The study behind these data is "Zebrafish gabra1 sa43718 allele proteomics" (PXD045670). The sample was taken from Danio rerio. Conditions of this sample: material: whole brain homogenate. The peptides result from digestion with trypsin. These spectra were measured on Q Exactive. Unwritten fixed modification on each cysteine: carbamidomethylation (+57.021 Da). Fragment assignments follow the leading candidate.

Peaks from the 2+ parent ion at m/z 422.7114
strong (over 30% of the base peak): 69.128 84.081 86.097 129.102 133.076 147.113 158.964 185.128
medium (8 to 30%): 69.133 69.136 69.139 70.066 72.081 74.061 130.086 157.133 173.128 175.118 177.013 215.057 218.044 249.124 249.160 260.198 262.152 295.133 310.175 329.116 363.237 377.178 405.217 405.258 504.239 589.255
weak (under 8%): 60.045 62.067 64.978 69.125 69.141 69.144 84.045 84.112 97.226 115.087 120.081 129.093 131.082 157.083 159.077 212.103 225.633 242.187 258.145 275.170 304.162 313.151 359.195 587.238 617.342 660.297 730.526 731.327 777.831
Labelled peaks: 175.12 = y1, 262.15 = y2, 377.18 = y3, 589.26 = y5, 295.13 = y5 2+, 660.30 = y6, 731.33 = y7, 185.13 = b2, 157.13 = a2, 60.05 = Imm-S, 70.07 = Imm-P, 86.10 = Imm-L/I
ID: IAAPDDSR
Confidence in the match: secure
Mods: none | Precursor mass error: -0.5 ppm | Intensity explained: 23% | Cleavages seen: 6 of 7 | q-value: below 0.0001 | Protein: Phosphorylase, glycogen, muscle b isoform X1 (pygmb, A0AC58FYK6) | Residues: 835-842 | Protein's organism: Danio rerio | Precursor neutral mass: 843.408 Da | Residues whose order the peaks leave open: P4-D5